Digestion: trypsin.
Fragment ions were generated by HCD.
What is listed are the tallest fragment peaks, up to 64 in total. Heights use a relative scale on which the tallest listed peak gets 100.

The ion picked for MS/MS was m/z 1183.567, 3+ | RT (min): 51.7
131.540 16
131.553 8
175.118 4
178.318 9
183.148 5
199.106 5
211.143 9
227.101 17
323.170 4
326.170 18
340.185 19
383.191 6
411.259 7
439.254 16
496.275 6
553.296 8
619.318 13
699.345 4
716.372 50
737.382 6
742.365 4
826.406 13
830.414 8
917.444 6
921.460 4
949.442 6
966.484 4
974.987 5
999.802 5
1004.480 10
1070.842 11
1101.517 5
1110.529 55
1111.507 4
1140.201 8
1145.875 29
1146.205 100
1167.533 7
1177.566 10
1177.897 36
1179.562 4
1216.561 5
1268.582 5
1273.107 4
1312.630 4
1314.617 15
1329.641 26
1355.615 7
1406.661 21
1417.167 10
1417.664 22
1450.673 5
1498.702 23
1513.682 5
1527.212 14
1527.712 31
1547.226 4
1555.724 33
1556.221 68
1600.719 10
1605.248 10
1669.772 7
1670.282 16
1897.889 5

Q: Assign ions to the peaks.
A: 175.118 y(1), 183.148 a(2), 199.106 int(PE-CO), 211.143 b(2), 227.101 int(PE), 323.170 int(PGPA), 326.170 int(PEV), 340.185 b(3), 383.191 int(PEVG), 411.259 a(4), 439.254 b(4), 496.275 b(5), 553.296 b(6), 619.318 y(5), 699.345 y(6)-NH3, 716.372 y(6), 737.382 b(8), 742.365 b(16)²⁺, 826.406 b(18)²⁺, 830.414 y(7), 917.444 y(8), 921.460 b(10), 949.442 y(18)²⁺, 974.987 b(21)²⁺, 1004.480 y(9), 1101.517 y(22)-H2O²⁺, 1110.529 y(22)²⁺, 1145.875 y(35)³⁺, 1146.205 y(35)³⁺ 13C, 1167.533 y(10), 1177.566 prec-H2O³⁺, 1177.897 prec-NH3³⁺, 1268.582 y(11), 1273.107 b(27)²⁺, 1314.617 y(26)²⁺, 1329.641 b(14), 1355.615 y(12), 1406.661 y(28)²⁺, 1417.167 b(30)²⁺, 1417.664 b(30)²⁺ 13C, 1498.702 y(30)²⁺, 1513.682 y(14), 1527.212 y(31)²⁺, 1527.712 y(31)²⁺ 13C, 1555.724 y(32)²⁺, 1556.221 y(32)²⁺ 13C, 1600.719 y(15), 1605.248 y(33)²⁺, 1669.772 y(34)²⁺, 1670.282 y(34)²⁺ 13C, 1897.889 y(18)

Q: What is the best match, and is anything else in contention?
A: IPEVGGPSPSPSSHPGPAPSISGTSTYSSNPPPSYR
Est. probability: 99%